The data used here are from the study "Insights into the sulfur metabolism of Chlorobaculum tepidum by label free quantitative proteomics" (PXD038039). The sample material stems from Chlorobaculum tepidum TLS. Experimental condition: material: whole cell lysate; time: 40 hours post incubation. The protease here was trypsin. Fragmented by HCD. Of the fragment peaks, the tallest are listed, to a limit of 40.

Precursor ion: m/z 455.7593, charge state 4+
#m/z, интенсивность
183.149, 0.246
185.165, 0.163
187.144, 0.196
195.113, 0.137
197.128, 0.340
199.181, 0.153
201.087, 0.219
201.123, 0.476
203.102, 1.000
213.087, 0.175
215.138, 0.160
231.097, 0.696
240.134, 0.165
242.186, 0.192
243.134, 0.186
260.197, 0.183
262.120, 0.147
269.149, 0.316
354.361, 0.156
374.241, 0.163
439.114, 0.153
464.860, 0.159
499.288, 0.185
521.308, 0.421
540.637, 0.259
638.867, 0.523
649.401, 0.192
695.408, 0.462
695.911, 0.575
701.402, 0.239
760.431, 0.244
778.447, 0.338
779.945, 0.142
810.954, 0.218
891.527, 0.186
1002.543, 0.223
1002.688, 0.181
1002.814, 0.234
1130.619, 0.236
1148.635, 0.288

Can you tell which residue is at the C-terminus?
Lysine [K].

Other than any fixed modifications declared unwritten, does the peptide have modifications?
No modifications to list.

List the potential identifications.
SLTELKEQLEKFNLK [99%]

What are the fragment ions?
201.123 [b2], 242.186 [y2-H2O], 260.197 [y2], 374.241 [y3], 499.288 [int LKEQ], 521.308 [y4], 540.637 [y13(3+)], 638.867 [y10(2+)], 649.401 [y5], 695.408 [y11(2+)], 695.911 [y11(2+) M+1], 760.431 [y6-H2O], 778.447 [y6], 891.527 [y7], 1130.619 [y9-H2O], 1148.635 [y9]

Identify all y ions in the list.
y2, y3, y4, y5, y6, y7, y9, y10, y11 and y13.

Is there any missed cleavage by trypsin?
2, namely after K6 and K11.

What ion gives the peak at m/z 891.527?
At m/z 891.527 the ion is y7, which denotes the last 7 residues (LEKFNLK), charge 1+.